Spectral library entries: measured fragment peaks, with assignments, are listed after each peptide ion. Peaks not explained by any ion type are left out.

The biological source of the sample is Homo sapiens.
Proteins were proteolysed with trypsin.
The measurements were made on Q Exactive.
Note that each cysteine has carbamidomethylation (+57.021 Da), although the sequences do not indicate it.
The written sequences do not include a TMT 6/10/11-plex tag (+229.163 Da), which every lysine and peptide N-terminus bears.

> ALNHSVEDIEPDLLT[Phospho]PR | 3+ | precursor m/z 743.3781
110.071 100 imm(H)
112.087 2 imm(R-NH3)
158.092 6 y1-NH3
159.113 11 internal-SV-CO
175.119 25 y1
185.092 4 internal-PD-CO
187.107 5 internal-SV
201.123 8 internal-VE-CO
207.087 3 internal-HS-H2O
213.087 15 internal-PD
217.082 2 internal-ED-CO
225.098 3 internal-HS
227.066 2 internal-ED-H2O
229.118 3 internal-VE
230.170 21 intact tag
245.077 3 internal-ED
254.161 4 y2-H2O
255.145 12 y2-NH3
272.171 69 y2
273.211 4 a1
301.207 19 b1
324.686 11 b4-NH3++
326.170 8 internal-PDL
333.200 28 b4++
355.208 8 y3-H3PO4
367.710 39 b5-H2O++
368.203 9 b5-NH3++
376.715 28 b5++
386.295 5 a2
414.291 20 b2
417.244 8 b6-H2O++
426.249 3 b6++
468.292 5 y4-H3PO4
482.260 2 b7-NH3++
490.772 3 b7++
500.338 11 a3
528.333 90 b3
539.279 5 b8-H2O++
548.284 18 b8++
581.376 34 y5-H3PO4
637.398 9 a4
648.366 3 b4-NH3
665.392 10 b4
696.403 7 y6-H3PO4
734.416 2 b5-H2O
752.425 7 b5
793.454 30 y7-H3PO4
922.498 7 y8-H3PO4
1035.583 8 y9-H3PO4
1095.560 6 b8
1150.611 3 y10-H3PO4
1279.652 6 y11-H3PO4
Match probability: 99%

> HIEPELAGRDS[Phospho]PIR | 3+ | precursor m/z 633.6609
110.071 19 imm(H)
112.087 11 imm(R-NH3)
158.092 12 y1-NH3
175.118 84 y1
183.149 12 internal-PI-CO
199.107 16 internal-EP-CO
209.091 5 internal-EP-H2O
211.144 5 internal-PI
227.102 31 internal-EP
230.170 84 intact tag
271.176 4 y2-NH3
305.180 10 b3++
339.233 27 a1
340.186 10 internal-IEP
353.707 16 b4++
367.228 100 b1
385.254 55 y3
418.228 7 b5++
452.317 9 a2
454.276 27 y4-H3PO4
480.311 39 b2
483.777 10 y9-H3PO4++
569.302 11 y5-H3PO4
581.361 10 a3
596.824 21 y11-H3PO4++
601.000 12 parent-H3PO4+++
609.354 69 b3
616.849 5 b9++
624.345 4 internal-PELAGR
661.344 4 y12-H3PO4++
674.362 11 b10++
708.873 13 b11-H3PO4++
717.884 8 y13-H3PO4++
807.455 8 a5
835.448 27 b5
948.537 5 b6
1192.642 9 y11-H3PO4
Match probability: 99%